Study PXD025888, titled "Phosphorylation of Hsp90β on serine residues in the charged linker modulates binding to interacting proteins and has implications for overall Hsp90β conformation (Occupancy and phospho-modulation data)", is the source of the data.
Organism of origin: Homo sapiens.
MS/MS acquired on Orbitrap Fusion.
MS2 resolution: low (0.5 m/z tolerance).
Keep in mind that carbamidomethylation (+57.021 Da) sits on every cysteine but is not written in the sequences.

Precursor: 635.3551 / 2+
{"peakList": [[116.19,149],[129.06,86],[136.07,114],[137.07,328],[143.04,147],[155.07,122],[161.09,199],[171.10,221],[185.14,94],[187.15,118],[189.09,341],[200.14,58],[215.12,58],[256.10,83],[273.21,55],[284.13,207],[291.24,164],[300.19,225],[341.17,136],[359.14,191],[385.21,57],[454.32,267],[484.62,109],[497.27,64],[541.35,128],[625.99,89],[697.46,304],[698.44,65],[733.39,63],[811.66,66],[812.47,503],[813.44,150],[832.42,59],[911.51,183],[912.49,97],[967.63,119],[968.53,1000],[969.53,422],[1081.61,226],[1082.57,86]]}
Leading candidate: STIGVDGSVYK[Label:13C(6)15N(2)]K[Label:13C(6)15N(2)] (0.99)
Modified residues: a heavy SILAC label on K11 and a heavy SILAC label on K12
Molecular formula: C43[13C]12H92N10[15N]4O19
Calculated monoisotopic mass: 1268.6947 Da
Measured neutral mass: 1268.696 Da
Stretches of unproven order: S1-T2, G7-V9
Marked peaks: 136.07 -> imm. Y | 137.07 -> y1-H2O | 155.07 -> y1 | 161.09 -> a2 | 171.10 -> b2-H2O | 189.09 -> b2 | 273.21 -> y2-H2O | 284.13 -> b3-H2O | 291.24 -> y2 | 341.17 -> b4-H2O | 359.14 -> b4 | 454.32 -> y3 | 541.35 -> y10^2 | 697.46 -> y6 | 698.44 -> y6 iso1 | 812.47 -> y7 | 813.44 -> y7 iso1 | 911.51 -> y8 | 912.49 -> y8 iso1 | 968.53 -> y9 | 969.53 -> y9 iso1 | 1081.61 -> y10 | 1082.57 -> y10 iso1